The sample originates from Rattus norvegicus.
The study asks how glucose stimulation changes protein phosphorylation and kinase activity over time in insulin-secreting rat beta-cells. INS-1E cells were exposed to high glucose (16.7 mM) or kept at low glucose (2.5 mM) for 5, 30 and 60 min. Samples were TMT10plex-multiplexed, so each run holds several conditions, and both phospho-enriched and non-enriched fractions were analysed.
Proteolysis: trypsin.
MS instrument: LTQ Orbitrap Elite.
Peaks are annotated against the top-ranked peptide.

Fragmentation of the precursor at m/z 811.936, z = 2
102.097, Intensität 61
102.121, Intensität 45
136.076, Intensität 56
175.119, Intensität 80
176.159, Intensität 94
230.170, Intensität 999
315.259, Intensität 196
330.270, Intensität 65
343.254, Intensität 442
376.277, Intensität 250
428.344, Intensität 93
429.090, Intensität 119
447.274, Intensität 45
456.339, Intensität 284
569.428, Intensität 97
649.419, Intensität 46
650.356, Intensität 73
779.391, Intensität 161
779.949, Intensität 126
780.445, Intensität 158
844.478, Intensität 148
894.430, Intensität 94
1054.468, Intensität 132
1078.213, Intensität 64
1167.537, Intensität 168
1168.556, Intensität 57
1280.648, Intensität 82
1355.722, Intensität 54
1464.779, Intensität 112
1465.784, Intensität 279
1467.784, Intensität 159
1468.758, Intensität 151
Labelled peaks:
376.277  y1+
650.356  y3+
779.391  y4+
894.430  y5+
1054.468  y6+
1167.537  y7+
343.254  b1+
456.339  b2+
569.428  b3+
844.478  b5+
315.259  a1+
428.344  a2+
230.170  cleaved tag
Proposed sequence: [TMT6plex]-LILC[Carbamidomethyl]DEC[Carbamidomethyl]NK[TMT6plex]
Certainty: almost certain
Elemental formula: C63[13C]8H121N15[15N]2O21S2
Matched intensity: 63%
Cleavages seen: 7 of 8
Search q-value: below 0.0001
Protein: Tyrosine-protein kinase BAZ1B (Baz1b, A6J0E2)
Taxon: Rattus norvegicus